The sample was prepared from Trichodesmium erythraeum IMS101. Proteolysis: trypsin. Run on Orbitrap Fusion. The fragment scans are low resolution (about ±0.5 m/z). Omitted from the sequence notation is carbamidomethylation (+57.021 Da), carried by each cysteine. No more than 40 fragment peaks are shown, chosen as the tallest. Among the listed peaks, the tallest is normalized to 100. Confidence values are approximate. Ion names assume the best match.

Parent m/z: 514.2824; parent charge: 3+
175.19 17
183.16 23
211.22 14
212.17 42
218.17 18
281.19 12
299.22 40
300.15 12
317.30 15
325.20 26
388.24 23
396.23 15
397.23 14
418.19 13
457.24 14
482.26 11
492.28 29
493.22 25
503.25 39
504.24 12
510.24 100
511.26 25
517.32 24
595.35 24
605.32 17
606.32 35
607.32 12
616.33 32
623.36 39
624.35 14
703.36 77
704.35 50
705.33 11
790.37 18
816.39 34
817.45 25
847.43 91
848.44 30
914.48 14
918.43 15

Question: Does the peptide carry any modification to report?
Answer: No, nothing to report.

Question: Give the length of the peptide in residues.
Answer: The peptide has 16 residues.

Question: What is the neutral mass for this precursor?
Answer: The m/z less the proton mass (1.00728), all multiplied by 3, is 1539.825 Da.

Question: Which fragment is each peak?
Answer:
y(2) 218.17
b(3)-H2O 281.19
b(3) or y(3)-H2O 299.22
y(3) 317.30
y(4) 388.24
b(4) 396.23
a(5) 482.26
b(5)-H2O 492.28
y(5) 503.25
y(5) 13C 504.24
b(5) 510.24
b(5) 13C 511.26
a(6) 595.35
b(6)-H2O 605.32
b(6)-NH3 606.32
b(6)-NH3 13C 607.32
y(6) 616.33
b(6) 623.36
b(6) 13C 624.35
y(7) 703.36
y(8) 790.37
y(9) 847.43
y(9) 13C 848.44
y(10) 918.43

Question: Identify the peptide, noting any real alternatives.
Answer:
1. QGLPNLAGSSIDAVAK, 0.99